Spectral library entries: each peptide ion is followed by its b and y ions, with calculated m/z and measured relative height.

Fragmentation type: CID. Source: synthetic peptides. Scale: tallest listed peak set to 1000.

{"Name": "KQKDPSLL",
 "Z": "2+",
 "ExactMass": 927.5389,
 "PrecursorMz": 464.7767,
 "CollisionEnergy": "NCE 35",
 "peak_list": [[399.23, 1000, "b7++"], [429.27, 420, "y4"], [800.45, 309, "y7"], [500.28, 235, "b4"], [385.26, 185, "b3"], [672.39, 136, "y6"], [245.19, 99, "y2"], [684.37, 74, "b6"], [400.73, 49, "y7++"], [544.30, 49, "y5"], [797.45, 49, "b7"], [257.16, 37, "b2"], [342.69, 37, "b6++"], [332.22, 25, "y3"], [299.17, 12, "b5++"], [597.34, 12, "b5"]]}

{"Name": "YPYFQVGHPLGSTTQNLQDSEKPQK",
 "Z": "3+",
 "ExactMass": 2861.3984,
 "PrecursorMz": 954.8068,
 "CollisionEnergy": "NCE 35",
 "peak_list": [[935.98, 1000, "y17++"], [1033.02, 860, "y19++"], [1220.12, 590, "y22++"], [1082.55, 500, "y20++"], [992.46, 440, "b8"], [1301.65, 390, "y23++"], [831.42, 370, "y7"], [716.39, 320, "y6"], [372.22, 290, "y3"], [1246.10, 270, "b22++"], [1074.01, 230, "b19++"], [895.93, 200, "b16++"], [1182.05, 200, "b21++"], [500.32, 190, "y4"], [1004.51, 190, "y18++"], [1146.58, 180, "y21++"], [1186.61, 170, "y10"], [798.38, 160, "b6"], [830.91, 150, "y15++"], [1072.56, 150, "y9"], [1016.50, 130, "b18++"], [1202.60, 120, "b10"], [699.31, 110, "b5"], [838.91, 110, "b15++"], [887.45, 90, "y16++"], [758.88, 80, "y13++"], [855.40, 80, "b7"], [1358.65, 80, "b24++"], [424.19, 70, "b3"], [571.26, 70, "b4"], [708.36, 70, "y12++"], [536.79, 50, "y9++"], [593.81, 50, "y10++"], [601.80, 50, "b10++"], [802.40, 50, "y14++"], [1314.66, 50, "y11"], [1415.71, 50, "y12"], [1259.62, 40, "b11"], [1294.62, 40, "b23++"], [629.36, 30, "y5"], [630.31, 30, "b11++"], [774.88, 30, "b14++"], [1117.53, 30, "b20++"], [1346.65, 30, "b12"], [1447.70, 30, "b13"], [1548.75, 30, "b14"], [1660.81, 30, "y15"], [1676.81, 30, "b15"], [496.73, 20, "b8++"], [724.35, 20, "b13++"], [959.48, 20, "y8"], [1089.52, 20, "b9"], [1516.76, 20, "y13"], [1870.95, 20, "y17"], [480.24, 10, "y8++"], [545.26, 10, "b9++"], [673.83, 10, "b12++"], [1773.90, 10, "y16"], [1903.93, 10, "b17"]]}

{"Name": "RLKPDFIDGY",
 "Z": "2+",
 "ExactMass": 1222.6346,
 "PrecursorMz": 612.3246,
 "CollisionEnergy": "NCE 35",
 "peak_list": [[493.28, 1000, "b8++"], [398.29, 300, "b3"], [870.52, 250, "b7"], [826.36, 180, "y7"], [435.76, 160, "b7++"], [521.79, 130, "b9++"], [757.44, 120, "b6"], [354.13, 70, "y3"], [270.19, 50, "b2"], [239.10, 40, "y2"], [379.22, 40, "b6++"], [985.55, 40, "b8"], [182.08, 30, "y1"], [467.21, 30, "y4"], [495.34, 20, "b4"], [1042.57, 20, "b9"], [305.69, 10, "b5++"], [729.31, 10, "y6"], [954.46, 10, "y8"]]}

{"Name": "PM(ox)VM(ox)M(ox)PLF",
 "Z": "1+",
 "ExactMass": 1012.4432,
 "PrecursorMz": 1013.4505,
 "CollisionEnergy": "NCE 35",
 "peak_list": [[848.37, 1000, "b7"], [638.23, 844, "b5"], [670.29, 567, "y5"], [491.20, 289, "b4"], [769.36, 211, "y6"], [523.26, 189, "y4"], [344.16, 111, "b3"], [376.22, 111, "y3"], [735.29, 33, "b6"], [916.40, 11, "y7"]]}

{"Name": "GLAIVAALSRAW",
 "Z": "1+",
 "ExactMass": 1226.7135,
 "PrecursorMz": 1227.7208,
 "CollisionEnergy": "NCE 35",
 "peak_list": [[952.59, 1000, "b10"], [1023.63, 517, "b11"], [596.38, 198, "b7"], [709.46, 99, "b8"], [525.34, 77, "b6"], [796.49, 66, "b9"], [703.39, 55, "y6"], [774.43, 55, "y7"], [873.49, 55, "y8"], [986.58, 55, "y9"], [1057.62, 44, "y10"], [454.30, 33, "b5"], [519.27, 33, "y4"], [632.35, 33, "y5"], [1170.70, 22, "y11"], [355.23, 11, "b4"], [432.24, 11, "y3"]]}

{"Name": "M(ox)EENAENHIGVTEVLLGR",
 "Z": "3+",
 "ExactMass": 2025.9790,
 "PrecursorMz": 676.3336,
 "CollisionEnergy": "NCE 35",
 "peak_list": [[875.96, 1000, "y16++"], [811.44, 676, "y15++"], [943.56, 662, "y9"], [787.47, 459, "y7"], [557.38, 351, "y5"], [486.18, 338, "b8++"], [458.31, 311, "y4"], [754.41, 284, "y14++"], [620.77, 270, "b11++"], [718.90, 257, "y13++"], [528.82, 230, "y10++"], [686.42, 230, "y6"], [542.72, 216, "b9++"], [345.22, 203, "y3"], [735.81, 203, "b13++"], [571.23, 176, "b10++"], [785.35, 176, "b14++"], [406.13, 162, "b3"], [841.89, 162, "b15++"], [898.43, 149, "b16++"], [940.48, 149, "y17++"], [277.09, 135, "b2"], [654.38, 135, "y12++"], [597.35, 108, "y11++"], [720.25, 108, "b6"], [232.14, 95, "y2"], [520.17, 95, "b4"], [591.21, 95, "b5"], [1056.64, 95, "y10"], [886.54, 81, "y8"], [971.35, 81, "b8"], [472.28, 54, "y9++"], [834.29, 54, "b7"], [394.24, 41, "y7++"], [1240.53, 41, "b11"], [1141.46, 27, "b10"]]}

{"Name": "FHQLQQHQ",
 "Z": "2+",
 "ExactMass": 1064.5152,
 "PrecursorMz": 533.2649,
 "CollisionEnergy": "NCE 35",
 "peak_list": [[285.13, 1000, "b2"], [781.40, 877, "y6"], [460.23, 507, "b7++"], [653.34, 479, "y5"], [413.19, 411, "b3"], [459.73, 370, "y7++"], [782.39, 370, "b6"], [654.34, 301, "b5"], [526.28, 233, "b4"], [919.45, 164, "b7"], [284.14, 110, "y2"], [412.19, 110, "y3"], [391.70, 14, "b6++"]]}